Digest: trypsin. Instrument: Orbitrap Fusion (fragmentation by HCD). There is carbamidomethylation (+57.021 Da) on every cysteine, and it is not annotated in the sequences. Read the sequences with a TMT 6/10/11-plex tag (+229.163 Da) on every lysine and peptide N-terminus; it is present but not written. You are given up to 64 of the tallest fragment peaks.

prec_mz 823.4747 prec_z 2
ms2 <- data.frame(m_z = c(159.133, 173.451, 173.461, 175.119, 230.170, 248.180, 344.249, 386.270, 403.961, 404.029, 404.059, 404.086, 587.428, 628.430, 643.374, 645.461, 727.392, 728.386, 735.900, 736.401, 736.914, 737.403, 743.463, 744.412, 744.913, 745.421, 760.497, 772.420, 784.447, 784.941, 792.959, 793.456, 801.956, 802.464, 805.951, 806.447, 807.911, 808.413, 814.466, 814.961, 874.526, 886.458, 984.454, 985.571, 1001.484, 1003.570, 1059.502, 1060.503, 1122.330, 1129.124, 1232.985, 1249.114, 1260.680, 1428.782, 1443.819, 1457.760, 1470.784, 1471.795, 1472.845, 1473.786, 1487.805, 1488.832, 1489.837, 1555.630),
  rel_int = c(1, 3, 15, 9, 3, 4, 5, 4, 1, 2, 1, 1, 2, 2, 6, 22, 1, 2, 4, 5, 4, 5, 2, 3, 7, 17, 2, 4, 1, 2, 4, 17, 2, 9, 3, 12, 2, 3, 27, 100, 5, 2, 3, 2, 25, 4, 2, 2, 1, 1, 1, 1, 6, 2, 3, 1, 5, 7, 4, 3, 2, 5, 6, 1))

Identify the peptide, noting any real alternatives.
{"RQEENDKLR": "near certain, 99%"}

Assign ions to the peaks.
175.119  y1
645.461  y3
760.497  y4
874.526  y5
1003.570  y6
1260.680  y8
386.270  b1
643.374  b3
772.420  b4
886.458  b5
1001.484  b6
628.430  y3-NH3
743.463  y4-NH3
985.571  y6-H2O
984.454  b6-NH3
814.466  parent-H2O^2
814.961  parent-NH3^2
230.170  cleaved tag

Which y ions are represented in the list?
y1, y3, y4, y5, y6 and y8.

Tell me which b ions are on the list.
b1, b3, b4, b5 and b6.

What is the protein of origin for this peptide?
Spectrin alpha chain, non-erythrocytic 1 (SPTAN1, Q13813), residues 2199 to 2207.